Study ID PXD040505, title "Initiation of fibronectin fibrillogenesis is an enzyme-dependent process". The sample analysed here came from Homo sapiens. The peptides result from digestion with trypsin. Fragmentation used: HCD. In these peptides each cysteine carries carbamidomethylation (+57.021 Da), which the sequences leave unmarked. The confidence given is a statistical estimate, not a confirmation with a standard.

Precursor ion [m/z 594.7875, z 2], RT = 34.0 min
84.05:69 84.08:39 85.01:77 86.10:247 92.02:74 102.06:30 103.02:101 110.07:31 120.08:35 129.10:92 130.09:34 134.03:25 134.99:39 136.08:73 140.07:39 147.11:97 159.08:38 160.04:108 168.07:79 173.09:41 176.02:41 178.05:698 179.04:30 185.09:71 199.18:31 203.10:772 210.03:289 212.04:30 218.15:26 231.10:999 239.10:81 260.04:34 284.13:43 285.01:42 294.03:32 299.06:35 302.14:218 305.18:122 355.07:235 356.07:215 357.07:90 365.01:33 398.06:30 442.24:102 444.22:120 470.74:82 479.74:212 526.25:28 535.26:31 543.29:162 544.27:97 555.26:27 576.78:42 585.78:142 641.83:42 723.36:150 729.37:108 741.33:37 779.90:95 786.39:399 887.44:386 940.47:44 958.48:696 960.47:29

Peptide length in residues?
It contains 11 residues.

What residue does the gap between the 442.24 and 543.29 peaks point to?
They sit 101.05 apart, and that matches threonine (T) (residue mass 101.05).

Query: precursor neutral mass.
In daltons, 1187.560, from (m/z − 1.00728) × 2.

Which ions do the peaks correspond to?
imm E-H2O = 84.05 | imm K-NH3 = 84.08 | imm E = 102.06 | imm H = 110.07 | y1-H2O = 129.10 | y1-NH3 = 130.09 | y1 = 147.11 | int TG = 159.08 | int AT = 173.09 | a2 = 203.10 | y2 = 218.15 | b2 = 231.10 | b3-H2O = 284.13 | b3 = 302.14 | y3 = 305.18 | y4 = 442.24 | y8++ = 444.22 | y9-H2O++ = 470.74 | y9++ = 479.74 | y10-H2O++ = 535.26 | y5 = 543.29 | y10++ = 544.27 | precursor-H2O++ = 585.78 | y6 = 729.37 | y7 = 786.39 | y8 = 887.44 | y9-H2O = 940.47 | y9 = 958.48

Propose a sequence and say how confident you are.
TEATGWTHSAK, 0.99

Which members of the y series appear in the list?
y1, y2, y3, y4, y5, y6, y7, y8, y9 and y10.

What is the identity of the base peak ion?
m/z 231.10 is due to b2, that is, the first 2 residues (TE), charge 1+.

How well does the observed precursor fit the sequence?
theoretical_mz=594.7858; error=+2.8 ppm.

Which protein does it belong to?
Lysyl oxidase homolog 3 (LOXL3, P58215), residues 89 to 99.